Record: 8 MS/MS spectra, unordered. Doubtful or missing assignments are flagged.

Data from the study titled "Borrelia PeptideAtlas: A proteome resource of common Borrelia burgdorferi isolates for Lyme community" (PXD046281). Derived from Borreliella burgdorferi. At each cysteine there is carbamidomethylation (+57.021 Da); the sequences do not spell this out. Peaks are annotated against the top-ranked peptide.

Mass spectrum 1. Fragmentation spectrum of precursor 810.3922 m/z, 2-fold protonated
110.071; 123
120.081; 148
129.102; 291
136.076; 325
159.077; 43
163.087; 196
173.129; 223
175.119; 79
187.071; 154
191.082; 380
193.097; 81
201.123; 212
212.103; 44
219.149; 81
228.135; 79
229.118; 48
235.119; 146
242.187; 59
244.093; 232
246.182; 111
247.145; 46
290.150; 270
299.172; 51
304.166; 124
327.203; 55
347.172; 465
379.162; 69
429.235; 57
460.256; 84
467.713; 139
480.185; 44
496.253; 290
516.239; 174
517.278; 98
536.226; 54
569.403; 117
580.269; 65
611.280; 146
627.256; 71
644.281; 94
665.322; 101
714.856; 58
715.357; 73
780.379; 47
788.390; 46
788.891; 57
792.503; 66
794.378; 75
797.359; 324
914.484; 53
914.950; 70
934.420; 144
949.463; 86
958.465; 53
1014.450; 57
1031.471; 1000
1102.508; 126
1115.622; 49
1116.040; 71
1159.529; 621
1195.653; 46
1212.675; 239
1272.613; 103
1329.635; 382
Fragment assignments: 175.119 y1 +R; 496.253 y4 +SYA; 611.280 y5 +D; 797.359 y6 +W; 934.420 y7 +H; 467.713 y7(2+); 1031.471 y8 +P; 516.239 y8(2+); 1102.508 y9 +A; 1159.529 y10 +G; 580.269 y10(2+); 1272.613 y11 +L; 1329.635 y12 +G; 665.322 y12(2+); 714.856 y13(2+) +V; 1014.450 y8-NH3; 228.135 int GLG; 235.119 int PH; 299.172 int GLGA; 327.203 int VGLG; 536.226 int PHWD; 110.071 H immonium; 120.081 F immonium; 136.076 Y immonium; 715.357 y13(2+) isotope
Peptide call: [Acetyl]-FVGLGAPHWDSYAR picked at isotope +2
Assignment confidence: probable
Theoretical neutral mass: 1616.7736 Da

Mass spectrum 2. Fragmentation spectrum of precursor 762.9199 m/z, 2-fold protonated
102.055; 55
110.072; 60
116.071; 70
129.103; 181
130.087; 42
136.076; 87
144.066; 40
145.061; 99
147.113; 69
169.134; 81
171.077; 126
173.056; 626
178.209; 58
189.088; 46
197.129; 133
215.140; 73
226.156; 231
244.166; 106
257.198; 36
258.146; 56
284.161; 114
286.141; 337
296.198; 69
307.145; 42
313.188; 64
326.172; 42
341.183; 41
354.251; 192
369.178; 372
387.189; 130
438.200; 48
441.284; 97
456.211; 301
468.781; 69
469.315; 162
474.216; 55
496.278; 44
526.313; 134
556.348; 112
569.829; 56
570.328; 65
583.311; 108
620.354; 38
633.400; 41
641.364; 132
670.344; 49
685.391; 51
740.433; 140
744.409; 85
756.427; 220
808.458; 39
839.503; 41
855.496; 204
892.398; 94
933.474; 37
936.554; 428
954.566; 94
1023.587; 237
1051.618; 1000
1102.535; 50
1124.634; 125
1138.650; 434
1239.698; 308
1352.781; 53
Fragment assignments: 116.071 y1 +P; 244.166 y2 +K; 469.315 y4 +PK; 556.348 y5 +S; 685.391 y6 +E; 756.427 y7 +A; 855.496 y8 +V; 954.566 y9 +V; 1051.618 y10 +P; 526.313 y10(2+); 1138.650 y11 +S; 569.829 y11(2+); 1239.698 y12 +T; 620.354 y12(2+); 1352.781 y13 +L; 226.156 y2-H2O; 354.251 y3-H2O; 936.554 y9-H2O; 468.781 y9-H2O(2+); 144.066 a1; 169.134 int PV-CO; 171.077 int TS-H2O; 189.088 int TS; 197.129 int PV; 215.140 int LT; 257.198 int KK; 284.161 int SPV; 286.141 int TSP; 296.198 int PVV; 313.188 int SPK; 387.189 int VAES; 441.284 int SPKK; 496.278 int PVVAE; 583.311 int PVVAES; 102.055 E immonium; 570.328 y11(2+) isotope
Peptide call: [Acetyl]-ELTSPVVAESPKKP picked at isotope +1
Assignment confidence: confident
Theoretical neutral mass: 1522.8243 Da

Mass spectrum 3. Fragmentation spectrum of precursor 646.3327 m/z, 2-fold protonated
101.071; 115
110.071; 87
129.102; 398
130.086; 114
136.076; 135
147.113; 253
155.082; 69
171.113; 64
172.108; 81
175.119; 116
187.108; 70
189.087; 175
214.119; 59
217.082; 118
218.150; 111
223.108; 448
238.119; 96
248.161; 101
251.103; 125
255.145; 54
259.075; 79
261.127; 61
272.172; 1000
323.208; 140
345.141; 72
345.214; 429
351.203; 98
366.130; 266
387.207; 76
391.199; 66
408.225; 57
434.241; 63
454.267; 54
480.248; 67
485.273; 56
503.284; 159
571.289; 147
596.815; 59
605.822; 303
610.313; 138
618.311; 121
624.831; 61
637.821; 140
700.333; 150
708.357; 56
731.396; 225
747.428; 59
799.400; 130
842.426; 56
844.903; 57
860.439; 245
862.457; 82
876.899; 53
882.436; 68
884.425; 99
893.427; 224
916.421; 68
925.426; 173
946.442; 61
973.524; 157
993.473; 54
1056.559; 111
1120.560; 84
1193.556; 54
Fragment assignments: -
Peptide call: unassigned

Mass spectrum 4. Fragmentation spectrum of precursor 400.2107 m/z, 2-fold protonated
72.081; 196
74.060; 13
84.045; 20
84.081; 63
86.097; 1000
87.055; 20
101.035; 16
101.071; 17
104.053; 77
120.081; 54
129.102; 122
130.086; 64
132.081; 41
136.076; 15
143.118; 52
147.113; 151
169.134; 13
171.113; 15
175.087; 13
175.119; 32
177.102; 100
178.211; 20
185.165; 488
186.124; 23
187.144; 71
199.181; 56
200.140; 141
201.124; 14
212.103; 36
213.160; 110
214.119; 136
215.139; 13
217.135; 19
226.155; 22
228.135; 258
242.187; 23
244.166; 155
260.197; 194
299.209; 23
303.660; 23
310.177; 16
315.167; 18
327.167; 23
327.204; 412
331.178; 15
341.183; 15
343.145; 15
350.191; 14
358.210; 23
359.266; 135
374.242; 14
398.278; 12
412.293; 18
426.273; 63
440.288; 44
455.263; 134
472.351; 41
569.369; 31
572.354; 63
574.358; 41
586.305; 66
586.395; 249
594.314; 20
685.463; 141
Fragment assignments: 147.113 y1 +K; 244.166 y2 +P; 358.210 y3 +N; 455.263 y4 +P; 228.135 y4(2+); 586.305 y5 +M; 129.102 y1-H2O; 130.086 y1-NH3; 226.155 y2-H2O; 341.183 y3-NH3; 343.145 int MPN; 84.081 K-NH3 immonium; 86.097 L/I immonium; 87.055 N immonium; 104.053 M immonium
Peptide call: [Acetyl]-GLMPNPK picked at isotope +1
Assignment confidence: probable
Theoretical neutral mass: 797.4106 Da

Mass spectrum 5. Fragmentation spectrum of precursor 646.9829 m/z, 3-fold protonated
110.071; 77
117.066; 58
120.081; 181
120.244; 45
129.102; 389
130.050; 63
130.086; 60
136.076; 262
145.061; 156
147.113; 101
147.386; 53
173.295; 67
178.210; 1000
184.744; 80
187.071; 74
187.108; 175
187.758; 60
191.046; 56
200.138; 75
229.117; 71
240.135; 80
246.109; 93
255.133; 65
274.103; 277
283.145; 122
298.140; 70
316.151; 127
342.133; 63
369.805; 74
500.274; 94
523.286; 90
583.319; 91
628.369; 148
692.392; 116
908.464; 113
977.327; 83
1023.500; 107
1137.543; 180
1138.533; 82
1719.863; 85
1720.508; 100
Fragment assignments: -
Peptide call: unidentified

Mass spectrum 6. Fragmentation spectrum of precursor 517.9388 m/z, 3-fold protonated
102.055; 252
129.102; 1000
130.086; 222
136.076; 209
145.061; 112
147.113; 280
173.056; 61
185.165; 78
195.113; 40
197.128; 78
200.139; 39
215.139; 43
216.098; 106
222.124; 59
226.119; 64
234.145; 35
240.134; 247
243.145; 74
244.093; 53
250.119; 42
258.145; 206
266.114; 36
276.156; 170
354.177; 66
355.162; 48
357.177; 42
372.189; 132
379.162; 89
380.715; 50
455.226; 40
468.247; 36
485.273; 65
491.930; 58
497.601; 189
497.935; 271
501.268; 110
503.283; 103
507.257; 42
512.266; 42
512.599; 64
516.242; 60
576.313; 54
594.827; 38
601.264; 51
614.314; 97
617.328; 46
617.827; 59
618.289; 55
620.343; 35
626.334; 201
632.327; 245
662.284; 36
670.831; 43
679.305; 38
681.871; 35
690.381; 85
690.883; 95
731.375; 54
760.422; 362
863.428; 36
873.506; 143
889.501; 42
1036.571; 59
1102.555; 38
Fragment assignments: 147.113 y1 +K; 276.156 y2 +E; 503.283 y4 +NI; 632.327 y5 +E; 760.422 y6 +K; 380.715 y6(2+); 873.506 y7 +L; 1036.571 y8 +Y; 626.334 y10(2+) +TN; 690.381 y11(2+) +K; 129.102 y1-H2O; 130.086 y1-NH3; 258.145 y2-H2O; 485.273 y4-H2O; 614.314 y5-H2O; 617.328 y10-H2O(2+); 617.827 y10-NH3(2+); 681.871 y11-NH3(2+); 216.098 int TN; 244.093 int EN; 354.177 int KEN-H2O; 357.177 int ENI; 372.189 int KEN; 379.162 int TNY; 507.257 int KTNY; 102.055 E immonium; 136.076 Y immonium; 690.883 y11(2+) isotope
Peptide call: [Acetyl]-EKTNYLKENIEK picked at isotope +1
Assignment confidence: likely
Not ruled out: [Acetyl]-EKTN[Deamidated]YLKENIEK [unlikely]
The extra dalton could be deamidation or an isotope peak.

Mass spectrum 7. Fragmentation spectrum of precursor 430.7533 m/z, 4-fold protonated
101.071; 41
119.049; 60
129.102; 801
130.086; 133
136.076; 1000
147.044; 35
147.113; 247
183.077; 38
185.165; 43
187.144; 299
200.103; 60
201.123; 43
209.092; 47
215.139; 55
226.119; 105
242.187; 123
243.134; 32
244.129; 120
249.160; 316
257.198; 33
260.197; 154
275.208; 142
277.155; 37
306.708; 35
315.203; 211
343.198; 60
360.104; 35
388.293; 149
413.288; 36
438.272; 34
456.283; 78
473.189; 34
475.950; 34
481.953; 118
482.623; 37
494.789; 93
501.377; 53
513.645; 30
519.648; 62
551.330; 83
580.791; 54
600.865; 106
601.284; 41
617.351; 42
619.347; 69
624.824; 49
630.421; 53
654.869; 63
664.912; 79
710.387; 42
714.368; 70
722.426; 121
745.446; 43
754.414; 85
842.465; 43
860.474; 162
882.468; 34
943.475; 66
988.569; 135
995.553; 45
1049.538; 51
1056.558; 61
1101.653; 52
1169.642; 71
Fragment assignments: -
Peptide call: no confident match

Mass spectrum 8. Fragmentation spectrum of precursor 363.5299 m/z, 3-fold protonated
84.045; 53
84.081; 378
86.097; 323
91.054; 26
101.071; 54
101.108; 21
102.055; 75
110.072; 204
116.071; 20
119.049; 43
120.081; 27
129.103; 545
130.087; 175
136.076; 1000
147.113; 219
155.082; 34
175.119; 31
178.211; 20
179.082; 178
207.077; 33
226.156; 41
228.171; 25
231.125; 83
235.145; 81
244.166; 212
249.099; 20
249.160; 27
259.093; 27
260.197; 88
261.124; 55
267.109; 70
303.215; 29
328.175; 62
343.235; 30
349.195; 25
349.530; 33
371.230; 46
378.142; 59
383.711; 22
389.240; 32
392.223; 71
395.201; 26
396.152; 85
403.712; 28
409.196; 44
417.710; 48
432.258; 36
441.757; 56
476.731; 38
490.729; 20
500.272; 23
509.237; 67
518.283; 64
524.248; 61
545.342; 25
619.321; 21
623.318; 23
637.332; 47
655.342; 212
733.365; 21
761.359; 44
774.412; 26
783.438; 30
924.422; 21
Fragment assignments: 147.113 y1 +K; 260.197 y2 +L; 389.240 y3 +E; 518.283 y4 +E; 655.342 y5 +H; 328.175 y5(2+); 783.438 y6 +K; 392.223 y6(2+); 441.757 y7(2+) +V; 129.103 y1-H2O; 130.087 y1-NH3; 371.230 y3-H2O; 500.272 y4-H2O; 637.332 y5-H2O; 383.711 y6-NH3(2+); 228.171 int VK; 249.099 int HE-H2O; 259.093 int EE; 267.109 int HE; 378.142 int HEE-H2O; 395.201 int KHE; 396.152 int HEE; 509.237 int HEEL; 524.248 int KHEE; 84.045 E-H2O immonium; 84.081 K-NH3 immonium; 86.097 L/I immonium; 101.108 K immonium; 102.055 E immonium; 110.072 H immonium; 136.076 Y immonium
Peptide call: [Acetyl]-YVKHEELK picked at isotope +1
Assignment confidence: probable
Theoretical neutral mass: 1086.5710 Da